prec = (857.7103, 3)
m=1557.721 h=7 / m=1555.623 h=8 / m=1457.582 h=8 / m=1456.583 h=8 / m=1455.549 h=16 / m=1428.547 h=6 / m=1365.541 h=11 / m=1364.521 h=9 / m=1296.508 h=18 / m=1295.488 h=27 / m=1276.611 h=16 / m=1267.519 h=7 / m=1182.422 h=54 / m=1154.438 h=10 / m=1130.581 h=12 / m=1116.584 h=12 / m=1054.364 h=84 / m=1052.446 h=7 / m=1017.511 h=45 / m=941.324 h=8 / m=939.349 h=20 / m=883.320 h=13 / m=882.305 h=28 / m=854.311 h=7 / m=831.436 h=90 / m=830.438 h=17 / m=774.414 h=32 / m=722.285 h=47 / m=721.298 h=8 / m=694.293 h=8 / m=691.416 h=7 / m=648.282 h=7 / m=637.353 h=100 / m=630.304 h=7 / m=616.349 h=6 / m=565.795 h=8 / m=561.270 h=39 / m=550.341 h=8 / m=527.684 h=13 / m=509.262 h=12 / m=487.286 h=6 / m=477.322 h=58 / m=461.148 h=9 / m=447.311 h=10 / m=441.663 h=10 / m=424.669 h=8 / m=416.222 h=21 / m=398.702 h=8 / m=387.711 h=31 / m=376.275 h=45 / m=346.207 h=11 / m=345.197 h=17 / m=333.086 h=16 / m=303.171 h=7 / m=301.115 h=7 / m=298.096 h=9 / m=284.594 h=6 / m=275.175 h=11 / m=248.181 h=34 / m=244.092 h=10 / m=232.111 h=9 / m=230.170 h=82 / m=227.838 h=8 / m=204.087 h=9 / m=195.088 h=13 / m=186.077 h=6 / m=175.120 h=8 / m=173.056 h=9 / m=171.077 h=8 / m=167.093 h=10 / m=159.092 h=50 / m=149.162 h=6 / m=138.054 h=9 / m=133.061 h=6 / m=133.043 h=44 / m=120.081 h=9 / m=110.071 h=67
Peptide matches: no peptide assigned
Measured neutral mass: 2570.109 Da

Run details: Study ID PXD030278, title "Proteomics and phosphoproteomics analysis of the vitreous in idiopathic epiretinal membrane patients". The sample was prepared from Homo sapiens. Recorded for this sample: material: vitreous humor. The sample was digested using trypsin. Which instrument and fragmentation? Orbitrap Exploris 480 and HCD.